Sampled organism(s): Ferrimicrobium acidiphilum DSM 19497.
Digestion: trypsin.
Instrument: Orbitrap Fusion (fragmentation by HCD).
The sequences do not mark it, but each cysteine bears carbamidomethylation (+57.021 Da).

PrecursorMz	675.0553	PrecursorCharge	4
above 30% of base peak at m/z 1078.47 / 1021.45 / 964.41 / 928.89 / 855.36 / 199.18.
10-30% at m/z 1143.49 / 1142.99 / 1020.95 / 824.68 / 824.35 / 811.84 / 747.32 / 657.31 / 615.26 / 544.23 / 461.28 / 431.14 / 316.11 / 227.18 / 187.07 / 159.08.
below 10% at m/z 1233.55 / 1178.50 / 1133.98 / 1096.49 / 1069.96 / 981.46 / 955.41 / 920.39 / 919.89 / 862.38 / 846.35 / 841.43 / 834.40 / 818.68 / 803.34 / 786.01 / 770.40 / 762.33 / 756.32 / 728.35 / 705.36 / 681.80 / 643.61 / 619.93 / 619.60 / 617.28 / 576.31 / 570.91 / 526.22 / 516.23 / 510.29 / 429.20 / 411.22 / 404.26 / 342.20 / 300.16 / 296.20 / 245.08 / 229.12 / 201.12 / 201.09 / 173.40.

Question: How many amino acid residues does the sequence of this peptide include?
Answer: 23 residues.

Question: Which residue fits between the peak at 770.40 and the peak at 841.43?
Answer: The two peaks differ by 71.03; this matches alanine (A), residue mass 71.04.

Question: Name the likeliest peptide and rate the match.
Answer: LLDAEDLAFSEMEHDFEEGDRTK
Confidence: 99%

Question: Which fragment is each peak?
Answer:
404.26  y3
576.31  y5
705.36  y6
834.40  y7
981.46  y8
1096.49  y9
1233.55  y10
617.28  y10^2+
681.80  y11^2+
747.32  y12^2+
811.84  y13^2+
855.36  y14^2+
928.89  y15^2+
619.60  y15^3+
964.41  y16^2+
1020.95  y17^2+
1078.47  y18^2+
1142.99  y19^2+
762.33  y19^3+
1178.50  y20^2+
786.01  y20^3+
824.35  y21^3+
227.18  b2
342.20  b3
657.31  b6
770.40  b7
841.43  b8
846.35  y14-18^2+
919.89  y15-18^2+
920.39  y15-17^2+
955.41  y16-18^2+
1069.96  y18-17^2+
1133.98  y19-18^2+
199.18  a2
159.08  int DA-28
187.07  int DA
201.09  int AE
201.12  int LD-28
229.12  int LD
245.08  int ED
300.16  int LDA
316.11  int DAE
429.20  int LDAE
431.14  int DAED
619.93  y15^3+ isotope
824.68  y21^3+ isotope
1021.45  y17^2+ isotope
1143.49  y19^2+ isotope

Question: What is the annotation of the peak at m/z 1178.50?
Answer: m/z: 1178.50 | Ion: y20^2+ | Description: the last 20 residues (AEDLAFSEMEHDFEEGDRTK), charge 2+